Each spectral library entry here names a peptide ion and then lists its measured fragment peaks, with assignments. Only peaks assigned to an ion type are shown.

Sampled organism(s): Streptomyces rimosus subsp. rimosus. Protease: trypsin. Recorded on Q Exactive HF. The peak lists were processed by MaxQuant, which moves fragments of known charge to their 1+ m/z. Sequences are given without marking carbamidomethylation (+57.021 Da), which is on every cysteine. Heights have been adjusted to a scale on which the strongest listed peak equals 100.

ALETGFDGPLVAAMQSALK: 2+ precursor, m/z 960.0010
| 147.113 | 11 | y_1
| 155.082 | 5 | GP internal
| 157.134 | 40 | a_2
| 159.076 | 6 | TG internal
| 183.150 | 6 | PL-CO internal
| 185.129 | 45 | b_2
| 203.103 | 5 | ET-CO internal
| 211.145 | 6 | PL internal
| 213.088 | 11 | ET-H2O internal
| 231.098 | 9 | ET internal
| 243.134 | 7 | LE internal
| 260.198 | 8 | y_2
| 268.166 | 5 | GPL internal
| 270.108 | 7 | DGP internal
| 306.145 | 6 | TGF internal
| 314.172 | 16 | b_3
| 320.125 | 7 | GFD internal
| 331.235 | 7 | y_3
| 383.192 | 6 | DGPL internal
| 415.221 | 11 | b_4
| 417.177 | 9 | FDGP internal
| 418.268 | 16 | y_4
| 421.173 | 15 | TGFD internal
| 454.228 | 9 | b_5-H2O
| 472.244 | 10 | b_5
| 529.304 | 5 | y_5-NH3
| 546.328 | 14 | y_5
| 601.299 | 9 | b_6-H2O
| 619.310 | 5 | b_6
| 677.368 | 29 | y_6
| 716.327 | 6 | b_7-H2O
| 748.405 | 39 | y_7
| 819.442 | 100 | y_8
| 918.512 | 33 | y_9
| 1128.649 | 56 | y_11
| 1185.671 | 81 | y_12
| 1300.698 | 63 | y_13
| 1447.765 | 22 | y_14
| 1504.788 | 34 | y_15
| 1605.837 | 16 | y_16
Confidence in the match: 0.99

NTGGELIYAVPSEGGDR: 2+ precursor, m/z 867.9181
| 171.112 | 3 | AV internal
| 175.120 | 16 | y_1
| 187.071 | 4 | GE internal
| 188.103 | 5 | a_2
| 216.099 | 21 | b_2
| 244.094 | 6 | GGE internal
| 300.157 | 3 | GEL internal
| 330.142 | 6 | b_4
| 345.141 | 5 | TGGE internal
| 357.177 | 6 | GGEL internal
| 404.191 | 10 | y_4
| 441.172 | 5 | b_5-H2O
| 442.159 | 7 | b_5-NH3
| 459.184 | 11 | b_5
| 544.276 | 3 | a_6
| 554.258 | 8 | b_6-H2O
| 555.245 | 14 | b_6-NH3
| 572.267 | 11 | b_6
| 667.342 | 4 | b_7-H2O
| 668.327 | 9 | b_7-NH3
| 685.353 | 2 | b_7
| 700.293 | 7 | y_7-NH3
| 717.318 | 90 | y_7
| 816.387 | 26 | y_8
| 831.394 | 4 | b_8-NH3
| 887.424 | 41 | y_9
| 902.433 | 5 | b_9-NH3
| 1050.489 | 100 | y_10
| 1115.566 | 4 | b_11
| 1163.573 | 44 | y_11
| 1276.660 | 23 | y_12
| 1405.694 | 7 | y_13
| 1462.729 | 5 | y_14
| 1519.748 | 8 | y_15
Confidence in the match: 0.99

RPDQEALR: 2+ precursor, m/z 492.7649
| 70.066 | 31 | immonium P
| 86.097 | 6 | immonium L/I
| 102.055 | 1 | immonium E
| 112.088 | 5 | immonium R-NH3
| 157.108 | 3 | y_1-H2O
| 158.093 | 3 | y_1-NH3
| 175.120 | 18 | y_1
| 237.135 | 4 | b_2-NH3
| 254.162 | 2 | b_2
| 359.242 | 2 | y_3
| 369.189 | 6 | b_3
| 414.714 | 1 | y_7²⁺
| 483.758 | 4 | precursor-H2O²⁺
| 616.343 | 5 | y_5
| 626.290 | 3 | b_5
| 697.328 | 3 | b_6
| 731.376 | 1 | y_6
| 782.414 | 2 | a_7
| 810.412 | 3 | b_7
| 828.428 | 4 | y_7
| 984.526 | 100 | precursor
Confidence in the match: 0.99

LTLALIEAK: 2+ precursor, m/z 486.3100
| 84.045 | 4 | immonium E-H2O
| 84.081 | 3 | immonium K-NH3
| 86.097 | 100 | immonium L/I
| 129.103 | 8 | y_1-H2O
| 130.087 | 2 | y_1-NH3
| 147.113 | 11 | y_1
| 187.145 | 18 | a_2
| 197.130 | 5 | b_2-H2O
| 200.139 | 4 | y_2-H2O
| 201.124 | 3 | y_2-NH3
| 215.140 | 12 | b_2
| 218.150 | 7 | y_2
| 298.213 | 7 | LAL internal
| 329.183 | 4 | y_3-H2O
| 347.195 | 5 | y_3
| 427.257 | 3 | ALIE internal
| 460.280 | 5 | y_4
| 573.359 | 4 | y_5
| 644.399 | 12 | y_6
| 757.480 | 12 | y_7
| 858.529 | 3 | y_8
Confidence in the match: 0.99